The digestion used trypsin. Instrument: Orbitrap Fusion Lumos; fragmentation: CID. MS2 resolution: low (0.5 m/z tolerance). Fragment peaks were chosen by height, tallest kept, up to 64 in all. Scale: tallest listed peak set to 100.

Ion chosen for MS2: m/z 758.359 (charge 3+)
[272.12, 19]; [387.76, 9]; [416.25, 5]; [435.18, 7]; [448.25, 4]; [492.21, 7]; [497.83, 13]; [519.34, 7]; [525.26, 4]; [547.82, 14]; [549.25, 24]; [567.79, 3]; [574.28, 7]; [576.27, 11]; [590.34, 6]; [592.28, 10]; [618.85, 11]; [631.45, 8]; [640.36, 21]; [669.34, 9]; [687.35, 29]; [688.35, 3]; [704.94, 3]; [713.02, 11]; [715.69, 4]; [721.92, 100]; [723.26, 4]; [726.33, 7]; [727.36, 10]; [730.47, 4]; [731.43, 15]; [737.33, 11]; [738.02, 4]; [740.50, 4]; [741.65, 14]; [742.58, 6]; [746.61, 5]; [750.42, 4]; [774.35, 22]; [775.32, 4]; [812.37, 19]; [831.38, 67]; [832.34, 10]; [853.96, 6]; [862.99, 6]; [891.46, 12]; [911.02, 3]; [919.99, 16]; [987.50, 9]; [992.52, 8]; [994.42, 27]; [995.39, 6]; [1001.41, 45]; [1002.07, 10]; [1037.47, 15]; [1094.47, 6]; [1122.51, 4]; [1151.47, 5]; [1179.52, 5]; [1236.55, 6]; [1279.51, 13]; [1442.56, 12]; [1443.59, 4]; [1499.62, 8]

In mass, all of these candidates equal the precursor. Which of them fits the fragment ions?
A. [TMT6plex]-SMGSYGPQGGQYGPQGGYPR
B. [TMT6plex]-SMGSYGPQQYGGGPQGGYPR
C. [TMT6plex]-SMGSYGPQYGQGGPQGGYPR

A, [TMT6plex]-SMGSYGPQGGQYGPQGGYPR.

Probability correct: 99%
Explained peaks:
721.92 b12^2
831.38 y8
1001.41 b18^2
994.42 y9
549.25 y5
774.35 y7
640.36 b11^2
812.37 b6
272.12 y2
919.99 b17^2
1037.47 b8
731.43 y14^2
547.82 b9^2
497.83 y9^2
1279.51 b11
891.46 b16^2 or b7-H2O
1442.56 b12
618.85 y12^2
713.02 b12-H2O^2
737.33 b5-H2O
576.27 b10^2
592.28 b4
727.36 a5
832.34 y8 iso1
387.76 y7^2
992.52 b18-H2O^2
1499.62 b13
631.45 b11-H2O^2
574.28 b4-H2O
435.18 y3
492.21 y4
862.99 b15^2
995.39 y9 iso1
1236.55 y12
1094.47 b9
853.96 b15-H2O^2
590.34 y11^2
1151.47 b10
416.25 y8^2
1179.52 y11
1122.51 y10
750.42 b13^2
775.32 y7 iso1
448.25 b2
1443.59 b12 iso1
911.02 b17-H2O^2